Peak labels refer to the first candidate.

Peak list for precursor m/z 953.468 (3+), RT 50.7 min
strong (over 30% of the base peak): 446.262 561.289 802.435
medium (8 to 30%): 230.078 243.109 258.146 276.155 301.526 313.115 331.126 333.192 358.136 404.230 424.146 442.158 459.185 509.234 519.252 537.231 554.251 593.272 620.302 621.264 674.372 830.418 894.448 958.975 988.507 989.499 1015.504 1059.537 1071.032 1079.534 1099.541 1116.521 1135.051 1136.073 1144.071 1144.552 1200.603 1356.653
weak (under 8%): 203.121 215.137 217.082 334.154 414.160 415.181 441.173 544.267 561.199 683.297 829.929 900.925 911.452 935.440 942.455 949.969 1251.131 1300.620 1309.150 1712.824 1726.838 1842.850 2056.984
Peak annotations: 215.137 internal TL; 217.082 internal DT; 230.078 internal ND; 243.109 b3+; 258.146 y2-H2O+; 276.155 y2+; 313.115 internal NDT-H2O; 331.126 internal NDT; 358.136 b4+; 415.181 internal N[+0.9840]GLE; 441.173 b5-H2O+; 442.158 b5-NH3+; 446.262 y4+; 459.185 b5+; 544.267 y5-NH3+; 554.251 b6-H2O+; 561.289 y5+; 674.372 y6+; 683.297 b7-H2O+; 802.435 y8+; 829.929 y15++; 894.448 y16++; 942.455 b9+; 949.969 y17-H2O++; 958.975 y17++; 988.507 y9+; 1015.504 y18++; 1059.537 y10+; 1071.032 y19-NH3++; 1079.534 y19++; 1135.051 y20-H2O++; 1144.071 y20++; 1200.603 y21++; 1251.131 y22++; 1356.653 b25++; 2056.984 b18+
Putative peptide: GANDTLEQLEEARDKEAWGAIN[+0.9840]GLEK (very high, 99%)
PTMs: deamidation on N22
Elemental formula: C121H192N34O46
Intensity explained: 70%
Order taken from the database: G1-N3, A12-E16, G19-A20, G23-L24

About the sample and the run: The sample material stems from Streptomyces peucetius subsp. caesius. Enzymatic digestion was performed using trypsin. Instrument: Q Exactive HF, HCD.